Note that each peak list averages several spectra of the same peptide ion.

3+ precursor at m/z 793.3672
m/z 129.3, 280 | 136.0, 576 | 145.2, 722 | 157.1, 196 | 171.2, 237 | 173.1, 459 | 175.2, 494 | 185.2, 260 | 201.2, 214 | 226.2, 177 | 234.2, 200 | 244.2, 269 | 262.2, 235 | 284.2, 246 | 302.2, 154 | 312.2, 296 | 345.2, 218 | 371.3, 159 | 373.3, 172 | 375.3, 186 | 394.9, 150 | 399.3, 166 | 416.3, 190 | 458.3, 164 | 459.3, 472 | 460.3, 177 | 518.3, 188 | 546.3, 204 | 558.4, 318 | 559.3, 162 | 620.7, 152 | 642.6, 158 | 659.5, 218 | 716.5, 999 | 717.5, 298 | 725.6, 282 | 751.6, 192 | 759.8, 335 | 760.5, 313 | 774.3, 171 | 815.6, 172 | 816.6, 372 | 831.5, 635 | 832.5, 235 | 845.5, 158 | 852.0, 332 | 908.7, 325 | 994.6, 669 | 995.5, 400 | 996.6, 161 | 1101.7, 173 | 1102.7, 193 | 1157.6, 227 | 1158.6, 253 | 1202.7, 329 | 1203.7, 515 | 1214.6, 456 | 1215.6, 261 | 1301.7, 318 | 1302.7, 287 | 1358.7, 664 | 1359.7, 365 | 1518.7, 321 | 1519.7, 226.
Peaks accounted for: [(136.0, "immonium Y"), (145.2, "a2"), (173.1, "b2"), (175.2, "y1"), (284.2, "b3-H2O"), (302.2, "b3"), (312.2, "y2"), (399.3, "b4-NH3"), (416.3, "b4 or y7++"), (459.3, "y3"), (460.3, "y3 iso1"), (546.3, "b5-NH3"), (558.4, "y4"), (642.6, "y11-H2O++"), (659.5, "y5"), (716.5, "y6"), (717.5, "y6 iso1"), (759.8, "y13++ or y20+++"), (774.3, "b14++"), (816.6, "y14++"), (831.5, "y7"), (832.5, "y7 iso1"), (852.0, "y15++"), (908.7, "y16++"), (994.6, "y8"), (995.5, "y8 iso1"), (1102.7, "b20++"), (1157.6, "y9"), (1214.6, "y10"), (1215.6, "y10 iso1"), (1301.7, "y11"), (1302.7, "y11 iso1"), (1358.7, "y12"), (1359.7, "y12 iso1"), (1518.7, "y13"), (1519.7, "y13 iso1")]
Shortlist:
1) TAENFLALC(+57.02)GSGYYDGTVFHR: 99%
Modified residues: carbamidomethylation on C9 | Molecular formula: C106H152N28O33S | Calculated mass: 2377.0797 Da | Matched intensity: 68% | Order not fixed by the main ion series: T1-A2, N4-F5

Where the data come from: Sample organism: Zea mays. The fragmentation method was HCD. MS2 resolution: low (0.5 m/z tolerance).